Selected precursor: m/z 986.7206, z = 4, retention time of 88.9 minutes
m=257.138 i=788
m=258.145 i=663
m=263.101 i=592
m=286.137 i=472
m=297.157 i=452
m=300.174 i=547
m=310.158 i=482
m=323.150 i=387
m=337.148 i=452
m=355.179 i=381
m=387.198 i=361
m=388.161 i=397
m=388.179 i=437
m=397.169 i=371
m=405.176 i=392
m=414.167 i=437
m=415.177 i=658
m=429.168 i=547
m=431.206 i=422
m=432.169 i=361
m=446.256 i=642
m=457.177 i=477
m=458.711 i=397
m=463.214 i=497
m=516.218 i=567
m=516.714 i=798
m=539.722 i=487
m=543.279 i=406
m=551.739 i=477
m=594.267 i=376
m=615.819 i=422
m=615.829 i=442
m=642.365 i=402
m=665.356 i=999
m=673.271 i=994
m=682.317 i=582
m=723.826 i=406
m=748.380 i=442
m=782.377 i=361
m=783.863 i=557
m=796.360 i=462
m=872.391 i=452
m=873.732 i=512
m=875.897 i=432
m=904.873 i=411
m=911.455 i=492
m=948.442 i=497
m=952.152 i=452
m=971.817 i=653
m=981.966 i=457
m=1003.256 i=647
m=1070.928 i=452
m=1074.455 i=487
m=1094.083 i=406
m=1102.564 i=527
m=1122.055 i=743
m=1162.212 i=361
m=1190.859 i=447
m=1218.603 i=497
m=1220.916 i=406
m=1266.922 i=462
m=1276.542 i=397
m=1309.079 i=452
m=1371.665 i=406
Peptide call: HFEQMKDDAIVC[Carbamidomethyl]NIGHFDVEIDVKWLNENAVEK picked at isotope +1 [30%] / HFEQMKDDAIVC[Carbamidomethyl]N[Deamidated]IGHFDVEIDVKWLNENAVEK [10%] / HFEQMKDDAIVC[Carbamidomethyl]NIGHFDVEIDVKWLNEN[Deamidated]AVEK [5%] / another sequence or form [55%]
Deamidation and a 13C precursor both add about 1 Da.
Observed mass: 3942.853 Da (M+1 peak)
Fragment annotation, taking the likeliest candidate:
m/z 665.356: y(11)++
m/z 673.271: b(5)+
m/z 257.138: a(2)+
m/z 258.145: y(2)-H2O+
m/z 446.256: y(4)+
m/z 516.218: b(8)++
m/z 1102.564: y(9)+
m/z 948.442: b(16)++
m/z 551.739: b(9)++
m/z 981.966: parent-H2O++++
m/z 337.148: b(5)++
m/z 615.829: y(10)++
m/z 543.279: y(5)-NH3+
m/z 458.711: b(7)++
m/z 405.176: internal FEQ

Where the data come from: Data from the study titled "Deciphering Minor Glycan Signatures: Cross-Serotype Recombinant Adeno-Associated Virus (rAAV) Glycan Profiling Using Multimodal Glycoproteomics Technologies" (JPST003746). Recorded for this sample: organism: adeno-associated virus (recombinant vector); strain: AAV serotype 9; material: purified recombinant AAV vector preparation. Digestion enzyme: trypsin. Instrument = timsTOF fleX MALDI-2.